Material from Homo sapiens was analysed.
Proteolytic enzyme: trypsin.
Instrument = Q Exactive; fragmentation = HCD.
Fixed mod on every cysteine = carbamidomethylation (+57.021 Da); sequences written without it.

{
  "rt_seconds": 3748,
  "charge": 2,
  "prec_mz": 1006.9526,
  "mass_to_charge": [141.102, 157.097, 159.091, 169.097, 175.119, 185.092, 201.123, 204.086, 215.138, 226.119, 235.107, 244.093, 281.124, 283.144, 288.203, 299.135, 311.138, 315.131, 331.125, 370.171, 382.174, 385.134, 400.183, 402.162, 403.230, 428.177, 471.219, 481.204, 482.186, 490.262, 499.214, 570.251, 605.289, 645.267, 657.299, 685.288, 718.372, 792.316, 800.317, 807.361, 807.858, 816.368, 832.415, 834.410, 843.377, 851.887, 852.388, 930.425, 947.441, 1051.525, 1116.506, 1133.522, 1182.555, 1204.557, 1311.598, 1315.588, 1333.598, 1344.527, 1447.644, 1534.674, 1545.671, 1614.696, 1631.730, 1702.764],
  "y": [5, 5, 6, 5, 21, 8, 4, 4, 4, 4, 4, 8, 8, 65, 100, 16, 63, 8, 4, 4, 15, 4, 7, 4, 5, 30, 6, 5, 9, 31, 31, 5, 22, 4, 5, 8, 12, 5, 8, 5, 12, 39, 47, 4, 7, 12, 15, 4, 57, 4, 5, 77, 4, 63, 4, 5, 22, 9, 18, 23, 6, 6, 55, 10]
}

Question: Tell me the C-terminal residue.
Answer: Residue: arginine (R).

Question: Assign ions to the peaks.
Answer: 175.12 y1; 288.20 y2; 403.23 y3; 490.26 y4; 605.29 y5; 718.37 y6; 832.42 y7; 947.44 y8; 1133.52 y9; 1204.56 y10; 1333.60 y11; 1447.64 y12; 1534.67 y13; 1631.73 y14; 816.37 y14 2+; 1702.76 y15; 851.89 y15 2+; 311.14 b2; 382.17 b3; 1315.59 y11-H2O; 1614.70 y14-NH3; 807.36 y14-H2O 2+; 807.86 y14-NH3 2+; 843.38 y15-NH3 2+; 792.32 b7-NH3; 283.14 a2; 141.10 internal-AP-CO; 157.10 internal-PS-CO; 169.10 internal-AP; 185.09 internal-PS; 244.09 internal-NE; 281.12 internal-PSN-H2O; 299.14 internal-PSN; 315.13 internal-NEA; 331.13 internal-SNE; 370.17 internal-APSN; 402.16 internal-SNEA; 428.18 internal-PSNE; 499.21 internal-PSNEA; 685.29 internal-PSNEAW; 159.09 Imm-W; 852.39 y15 2+ M+1

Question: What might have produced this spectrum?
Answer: YFAPSNEAWDNLDSDIR
Confidence: confident

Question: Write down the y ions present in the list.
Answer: y1, y2, y3, y4, y5, y6, y7, y8, y9, y10, y11, y12, y13, y14 and y15.

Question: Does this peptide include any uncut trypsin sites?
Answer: No site was missed.

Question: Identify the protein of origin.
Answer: Periostin (POSTN, Q15063), residues 134 to 150.

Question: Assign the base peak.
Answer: The ion y2 accounts for m/z 288.203: the last 2 residues (IR), charge 1+.